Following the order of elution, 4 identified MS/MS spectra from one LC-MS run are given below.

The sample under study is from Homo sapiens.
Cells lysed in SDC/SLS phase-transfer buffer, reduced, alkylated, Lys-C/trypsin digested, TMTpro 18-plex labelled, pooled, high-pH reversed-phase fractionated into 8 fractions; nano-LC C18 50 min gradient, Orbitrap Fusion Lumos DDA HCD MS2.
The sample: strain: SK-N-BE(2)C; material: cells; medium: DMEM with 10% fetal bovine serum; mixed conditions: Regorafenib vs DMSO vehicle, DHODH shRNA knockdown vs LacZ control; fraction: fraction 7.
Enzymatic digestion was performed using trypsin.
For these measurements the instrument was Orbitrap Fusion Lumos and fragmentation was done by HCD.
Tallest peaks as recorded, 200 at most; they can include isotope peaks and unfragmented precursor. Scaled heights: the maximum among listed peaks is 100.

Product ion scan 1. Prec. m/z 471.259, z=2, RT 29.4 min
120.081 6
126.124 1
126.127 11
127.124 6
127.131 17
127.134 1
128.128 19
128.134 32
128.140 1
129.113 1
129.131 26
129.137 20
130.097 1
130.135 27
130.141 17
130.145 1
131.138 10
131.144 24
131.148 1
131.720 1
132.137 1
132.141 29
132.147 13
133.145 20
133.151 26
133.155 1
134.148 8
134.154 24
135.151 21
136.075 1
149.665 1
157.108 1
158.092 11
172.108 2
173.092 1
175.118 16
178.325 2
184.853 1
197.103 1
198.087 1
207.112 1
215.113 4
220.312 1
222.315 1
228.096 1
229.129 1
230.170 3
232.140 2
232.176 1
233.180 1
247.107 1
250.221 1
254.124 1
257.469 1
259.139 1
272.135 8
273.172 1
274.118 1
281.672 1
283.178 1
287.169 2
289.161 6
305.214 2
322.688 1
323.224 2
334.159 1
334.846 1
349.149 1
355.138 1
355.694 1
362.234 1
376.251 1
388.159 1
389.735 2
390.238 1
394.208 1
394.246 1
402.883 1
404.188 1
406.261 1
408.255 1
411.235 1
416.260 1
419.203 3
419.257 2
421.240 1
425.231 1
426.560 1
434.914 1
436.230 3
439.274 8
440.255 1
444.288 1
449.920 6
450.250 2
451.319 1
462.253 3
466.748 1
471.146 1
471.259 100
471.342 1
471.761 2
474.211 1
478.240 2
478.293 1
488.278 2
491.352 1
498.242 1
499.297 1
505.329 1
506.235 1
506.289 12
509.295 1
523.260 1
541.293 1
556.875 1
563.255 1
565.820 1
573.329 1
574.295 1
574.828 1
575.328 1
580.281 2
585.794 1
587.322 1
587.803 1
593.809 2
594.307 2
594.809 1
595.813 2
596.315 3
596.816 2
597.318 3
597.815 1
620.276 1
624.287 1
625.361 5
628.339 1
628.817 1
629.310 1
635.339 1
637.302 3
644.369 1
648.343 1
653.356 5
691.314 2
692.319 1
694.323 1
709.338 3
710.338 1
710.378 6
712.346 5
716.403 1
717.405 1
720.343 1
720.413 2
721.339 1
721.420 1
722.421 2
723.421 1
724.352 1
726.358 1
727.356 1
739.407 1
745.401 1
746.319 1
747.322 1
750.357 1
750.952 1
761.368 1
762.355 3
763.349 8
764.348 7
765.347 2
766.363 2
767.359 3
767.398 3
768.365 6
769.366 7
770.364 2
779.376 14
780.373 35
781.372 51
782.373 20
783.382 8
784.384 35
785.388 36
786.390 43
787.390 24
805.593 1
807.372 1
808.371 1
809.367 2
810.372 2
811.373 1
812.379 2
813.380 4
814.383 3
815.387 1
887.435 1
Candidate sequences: {"(+304.21)-GGSFGGR": 0.99}
Monoisotopic mass: 940.5051 Da
Source protein: Heterogeneous nuclear ribonucleoprotein A3 (HNRNPA3, P51991)
Protein's organism: Homo sapiens
Measured neutral mass: 940.503 Da
Identified fragments:
Imm-F: 120.08
reporter ion: 126.12
reporter ion: 126.13
reporter ion: 127.12
reporter ion: 127.13
reporter ion: 127.13
reporter ion: 128.13
reporter ion: 128.13
reporter ion: 128.14
Imm-R: 129.11
reporter ion: 129.13
reporter ion: 129.14
reporter ion: 130.14
reporter ion: 130.14
reporter ion: 130.15
reporter ion: 131.14
reporter ion: 131.14
reporter ion: 131.15
reporter ion: 132.14
reporter ion: 132.14
reporter ion: 132.15
reporter ion: 133.15
reporter ion: 133.15
reporter ion: 133.16
reporter ion: 134.15
reporter ion: 134.15
reporter ion: 135.15
y(1)-H2O+: 157.11
y(1)-NH3+: 158.09
y(1)+: 175.12
y(2)-NH3+: 215.11
y(2)+: 232.14
y(3)-NH3+: 272.14
y(3)+: 289.16
cleaved tag: 305.21
int(GSFG): 349.15
b(1)+: 362.23
y(4)-NH3+: 419.20
b(2)+: 419.26
y(4)+: 436.23
parent-H2O++: 462.25
parent++: 471.26
parent++ isotope: 471.76
a(3)+: 478.29
b(3)-H2O+: 488.28
y(5)-NH3+: 506.24
b(3)+: 506.29
y(5)+: 523.26
y(6)-NH3+: 563.26
y(6)+: 580.28
a(4)+: 625.36
b(4)-H2O+: 635.34
b(4)+: 653.36
b(5)+: 710.38
a(6)+: 739.41
b(6)+: 767.40

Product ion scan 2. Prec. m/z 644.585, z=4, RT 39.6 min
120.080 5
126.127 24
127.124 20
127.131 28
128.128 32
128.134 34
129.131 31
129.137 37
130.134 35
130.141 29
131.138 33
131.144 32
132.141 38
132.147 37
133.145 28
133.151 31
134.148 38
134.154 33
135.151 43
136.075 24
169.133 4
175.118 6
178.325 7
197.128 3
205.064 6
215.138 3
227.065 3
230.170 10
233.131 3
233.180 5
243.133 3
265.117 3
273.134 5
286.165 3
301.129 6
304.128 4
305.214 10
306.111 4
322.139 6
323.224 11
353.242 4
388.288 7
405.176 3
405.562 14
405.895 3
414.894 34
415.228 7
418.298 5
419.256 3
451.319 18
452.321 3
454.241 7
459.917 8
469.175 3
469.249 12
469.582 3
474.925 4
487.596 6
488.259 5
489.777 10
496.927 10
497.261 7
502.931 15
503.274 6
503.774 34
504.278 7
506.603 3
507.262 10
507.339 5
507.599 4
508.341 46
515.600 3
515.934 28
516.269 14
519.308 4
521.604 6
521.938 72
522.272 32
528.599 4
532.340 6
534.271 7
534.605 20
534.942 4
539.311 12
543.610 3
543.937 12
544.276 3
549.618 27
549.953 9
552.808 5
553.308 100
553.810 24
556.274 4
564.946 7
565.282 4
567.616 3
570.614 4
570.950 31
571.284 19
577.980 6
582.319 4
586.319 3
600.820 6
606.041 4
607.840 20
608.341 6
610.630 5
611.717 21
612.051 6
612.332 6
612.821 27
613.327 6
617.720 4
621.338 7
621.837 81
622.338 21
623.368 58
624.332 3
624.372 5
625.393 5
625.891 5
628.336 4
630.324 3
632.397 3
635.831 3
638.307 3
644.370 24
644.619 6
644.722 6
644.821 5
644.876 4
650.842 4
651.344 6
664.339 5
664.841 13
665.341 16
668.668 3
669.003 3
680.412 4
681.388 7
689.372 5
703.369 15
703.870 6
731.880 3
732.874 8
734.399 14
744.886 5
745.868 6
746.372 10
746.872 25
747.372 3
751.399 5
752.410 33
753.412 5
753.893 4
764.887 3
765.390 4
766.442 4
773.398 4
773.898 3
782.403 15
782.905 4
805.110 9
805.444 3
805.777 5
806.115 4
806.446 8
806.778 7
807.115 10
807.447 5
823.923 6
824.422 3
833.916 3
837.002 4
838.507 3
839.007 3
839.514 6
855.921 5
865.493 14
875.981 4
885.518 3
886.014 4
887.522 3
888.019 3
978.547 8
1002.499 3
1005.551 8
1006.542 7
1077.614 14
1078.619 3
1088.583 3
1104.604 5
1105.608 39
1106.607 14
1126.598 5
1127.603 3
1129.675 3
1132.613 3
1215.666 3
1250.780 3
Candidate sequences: {"(+304.21)-RGQTC(+57.02)VVHYTGM(+15.99)LEDGK(+304.21)": 0.99}
Monoisotopic mass: 2574.3180 Da
Source protein: Peptidyl-prolyl cis-trans isomerase FKBP1A (FKBP1A, P62942)
Protein's organism: Homo sapiens
Measured neutral mass: 2574.311 Da
Identified fragments:
reporter ion: 126.13
reporter ion: 127.12
reporter ion: 127.13
reporter ion: 128.13
reporter ion: 128.13
reporter ion: 129.13
reporter ion: 129.14
reporter ion: 130.13
reporter ion: 130.14
reporter ion: 131.14
reporter ion: 131.14
reporter ion: 132.14
reporter ion: 132.15
reporter ion: 133.15
reporter ion: 133.15
reporter ion: 134.15
reporter ion: 134.15
reporter ion: 135.15
Imm-Y: 136.08
int(GM(+15.99)): 205.06
int(LE-CO): 215.14
int(LE): 243.13
int(YT): 265.12
int(HY-CO): 273.13
int(HY): 301.13
int(YTG-H2O): 304.13
cleaved tag: 305.21
int(TGM(+15.99)): 306.11
int(YTG): 322.14
b(8)+++: 414.89
b(8)+++ isotope: 415.23
y(1)+: 451.32
y(1)+ isotope: 452.32
b(5)++: 454.24
int(YTGM(+15.99)): 469.18
b(9)+++: 469.25
b(9)+++ isotope: 469.58
b(10)+++: 502.93
b(6)++: 503.77
b(6)++ isotope: 504.28
y(2)+: 508.34
b(11)+++: 521.94
b(11)+++ isotope: 522.27
b(7)++: 553.31
b(7)++ isotope: 553.81
b(12)+++: 570.95
b(12)+++ isotope: 571.28
b(8)++: 621.84
b(8)++ isotope: 622.34
y(3)+: 623.37
y(3)+ isotope: 624.37
b(9)++: 703.37
b(9)++ isotope: 703.87
y(4)-H2O+: 734.40
b(10)-H2O++: 744.89
y(4)+: 752.41
y(4)+ isotope: 753.41
b(10)++: 753.89
b(11)-H2O++: 773.40
b(11)-H2O++ isotope: 773.90
b(11)++: 782.40
b(11)++ isotope: 782.91
b(12)++: 855.92
y(5)+: 865.49
y(7)-CH4SO+: 1005.55
a(7)+: 1077.61
a(7)+ isotope: 1078.62
b(7)-NH3+: 1088.58
b(7)+: 1105.61
y(8)-CH4SO+: 1106.61

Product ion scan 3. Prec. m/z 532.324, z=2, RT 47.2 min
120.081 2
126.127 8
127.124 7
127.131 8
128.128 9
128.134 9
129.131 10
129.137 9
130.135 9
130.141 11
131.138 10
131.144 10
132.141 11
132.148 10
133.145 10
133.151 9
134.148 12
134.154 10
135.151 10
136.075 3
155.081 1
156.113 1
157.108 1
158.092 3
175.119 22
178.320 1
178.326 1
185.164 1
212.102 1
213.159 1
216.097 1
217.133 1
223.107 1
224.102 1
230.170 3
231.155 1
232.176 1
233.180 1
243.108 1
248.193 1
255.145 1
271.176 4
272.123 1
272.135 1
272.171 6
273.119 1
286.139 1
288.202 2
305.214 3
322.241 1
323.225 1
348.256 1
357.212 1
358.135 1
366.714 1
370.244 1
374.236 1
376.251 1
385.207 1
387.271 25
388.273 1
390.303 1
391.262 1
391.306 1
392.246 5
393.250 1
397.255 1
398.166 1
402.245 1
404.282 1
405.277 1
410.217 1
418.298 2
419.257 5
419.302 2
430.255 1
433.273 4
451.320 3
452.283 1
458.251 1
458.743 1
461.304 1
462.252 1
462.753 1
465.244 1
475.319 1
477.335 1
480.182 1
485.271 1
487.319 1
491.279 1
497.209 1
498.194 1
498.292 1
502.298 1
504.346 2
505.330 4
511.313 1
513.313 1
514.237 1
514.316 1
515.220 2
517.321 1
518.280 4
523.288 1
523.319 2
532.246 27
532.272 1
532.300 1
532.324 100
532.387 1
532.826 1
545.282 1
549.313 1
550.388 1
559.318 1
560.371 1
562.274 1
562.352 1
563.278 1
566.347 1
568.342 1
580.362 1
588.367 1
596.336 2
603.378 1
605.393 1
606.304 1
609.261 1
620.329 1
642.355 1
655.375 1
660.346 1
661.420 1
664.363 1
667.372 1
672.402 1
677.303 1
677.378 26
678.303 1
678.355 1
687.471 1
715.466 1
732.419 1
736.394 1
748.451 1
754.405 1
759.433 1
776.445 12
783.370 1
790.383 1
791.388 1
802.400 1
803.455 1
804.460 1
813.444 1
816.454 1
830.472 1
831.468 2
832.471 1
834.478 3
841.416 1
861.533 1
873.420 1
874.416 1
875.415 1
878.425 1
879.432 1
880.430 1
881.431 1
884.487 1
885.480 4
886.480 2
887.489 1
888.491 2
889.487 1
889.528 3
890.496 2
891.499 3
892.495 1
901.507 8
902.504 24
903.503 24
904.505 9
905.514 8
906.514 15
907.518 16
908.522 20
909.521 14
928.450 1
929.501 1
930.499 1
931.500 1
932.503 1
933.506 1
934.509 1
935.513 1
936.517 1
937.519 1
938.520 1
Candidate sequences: {"(+304.21)-SLGDVLR": 0.99}
Monoisotopic mass: 1062.6358 Da
Source protein: Translation initiation factor eIF2B subunit epsilon (EIF2B5, Q13144)
Protein's organism: Homo sapiens
Measured neutral mass: 1062.633 Da
Identified fragments:
reporter ion: 126.13
reporter ion: 127.12
reporter ion: 127.13
reporter ion: 128.13
reporter ion: 128.13
reporter ion: 129.13
reporter ion: 129.14
reporter ion: 130.14
reporter ion: 130.14
reporter ion: 131.14
reporter ion: 131.14
reporter ion: 132.14
reporter ion: 132.15
reporter ion: 133.15
reporter ion: 133.15
reporter ion: 134.15
reporter ion: 134.15
reporter ion: 135.15
y(1)-H2O+: 157.11
y(1)-NH3+: 158.09
y(1)+: 175.12
y(2)-NH3+: 271.18
int(GDV): 272.12
int(LGD): 286.14
y(2)+: 288.20
cleaved tag: 305.21
y(3)-NH3+: 370.24
int(LGDV): 385.21
y(3)+: 387.27
y(3)+ isotope: 388.27
b(1)+: 392.25
b(1)+ isotope: 393.25
a(2)+: 477.34
y(4)-NH3+: 485.27
b(2)-H2O+: 487.32
y(4)+: 502.30
b(2)+: 505.33
parent-H2O++: 523.32
parent++: 532.32
parent++ isotope: 532.83
y(5)+: 559.32
b(3)+: 562.35
y(6)-NH3+: 655.38
y(6)+: 672.40
b(4)+: 677.38
a(5)+: 748.45
b(5)+: 776.45
a(6)+: 861.53
b(6)+: 889.53

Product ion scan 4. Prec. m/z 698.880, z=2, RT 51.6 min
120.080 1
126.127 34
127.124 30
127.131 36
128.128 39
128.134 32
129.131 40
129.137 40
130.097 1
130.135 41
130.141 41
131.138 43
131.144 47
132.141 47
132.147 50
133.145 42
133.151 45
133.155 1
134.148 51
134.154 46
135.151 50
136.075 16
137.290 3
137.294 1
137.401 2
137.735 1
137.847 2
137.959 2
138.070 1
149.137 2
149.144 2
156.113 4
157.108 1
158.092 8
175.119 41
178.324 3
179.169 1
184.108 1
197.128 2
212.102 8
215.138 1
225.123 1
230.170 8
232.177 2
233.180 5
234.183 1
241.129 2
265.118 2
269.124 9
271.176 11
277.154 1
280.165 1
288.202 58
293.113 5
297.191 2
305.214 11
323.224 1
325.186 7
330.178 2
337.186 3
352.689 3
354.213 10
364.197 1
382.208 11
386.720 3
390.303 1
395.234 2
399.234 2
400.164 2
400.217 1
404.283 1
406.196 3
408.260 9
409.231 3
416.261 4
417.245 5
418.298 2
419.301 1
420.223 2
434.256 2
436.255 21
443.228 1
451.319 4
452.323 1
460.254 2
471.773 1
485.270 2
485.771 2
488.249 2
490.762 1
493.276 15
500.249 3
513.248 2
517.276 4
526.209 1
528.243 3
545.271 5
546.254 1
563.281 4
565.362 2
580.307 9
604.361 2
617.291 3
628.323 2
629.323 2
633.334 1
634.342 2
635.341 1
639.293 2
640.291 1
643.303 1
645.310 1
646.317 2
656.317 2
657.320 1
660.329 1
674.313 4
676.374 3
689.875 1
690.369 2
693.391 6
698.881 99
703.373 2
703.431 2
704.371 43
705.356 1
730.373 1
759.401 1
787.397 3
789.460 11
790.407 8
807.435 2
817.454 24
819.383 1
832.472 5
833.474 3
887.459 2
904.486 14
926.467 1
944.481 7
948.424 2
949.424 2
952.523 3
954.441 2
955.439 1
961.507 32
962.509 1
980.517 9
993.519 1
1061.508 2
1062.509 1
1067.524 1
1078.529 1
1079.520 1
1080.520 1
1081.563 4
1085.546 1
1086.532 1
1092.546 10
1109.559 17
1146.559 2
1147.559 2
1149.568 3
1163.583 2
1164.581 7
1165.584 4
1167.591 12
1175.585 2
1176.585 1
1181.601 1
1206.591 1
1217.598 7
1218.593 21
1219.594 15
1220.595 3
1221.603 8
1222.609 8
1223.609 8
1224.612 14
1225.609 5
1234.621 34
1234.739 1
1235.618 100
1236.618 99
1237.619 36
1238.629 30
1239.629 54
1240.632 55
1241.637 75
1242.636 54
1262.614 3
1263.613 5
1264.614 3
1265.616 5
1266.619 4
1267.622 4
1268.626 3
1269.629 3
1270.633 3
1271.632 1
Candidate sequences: {"(+304.21)-MGPNIYELR": 0.99}
Monoisotopic mass: 1395.7505 Da
Source protein: Protein NipSnap homolog 1 (NIPSNAP1, Q9BPW8)
Protein's organism: Homo sapiens
Measured neutral mass: 1395.745 Da
Identified fragments:
reporter ion: 126.13
reporter ion: 127.12
reporter ion: 127.13
reporter ion: 128.13
reporter ion: 128.13
reporter ion: 129.13
reporter ion: 129.14
reporter ion: 130.14
reporter ion: 130.14
reporter ion: 131.14
reporter ion: 131.14
reporter ion: 132.14
reporter ion: 132.15
reporter ion: 133.15
reporter ion: 133.15
reporter ion: 133.16
reporter ion: 134.15
reporter ion: 134.15
reporter ion: 135.15
Imm-Y: 136.08
y(1)-H2O+: 157.11
y(1)-NH3+: 158.09
y(1)+: 175.12
int(GPN): 269.12
y(2)-NH3+: 271.18
y(2)+: 288.20
cleaved tag: 305.21
int(PNI): 325.19
int(GPNI): 382.21
y(3)-H2O+: 399.23
y(3)-NH3+: 400.22
int(IYE): 406.20
a(1)+: 408.26
y(3)+: 417.25
b(1)+: 436.26
int(PNIY): 488.25
b(2)+: 493.28
y(4)-NH3+: 563.28
y(4)+: 580.31
int(PNIYE): 617.29
a(4)+: 676.37
parent-H2O++: 689.88
parent-NH3++: 690.37
y(5)+: 693.39
parent++: 698.88
b(4)+: 704.37
int(PNIYEL): 730.37
a(5)+: 789.46
y(6)-NH3+: 790.41
y(6)+: 807.44
b(5)+: 817.45
y(7)-NH3+: 887.46
y(7)+: 904.49
y(8)-NH3+: 944.48
a(6)+: 952.52
y(8)+: 961.51
y(8)+ isotope: 962.51
b(6)+: 980.52
a(7)+: 1081.56
b(7)+: 1109.56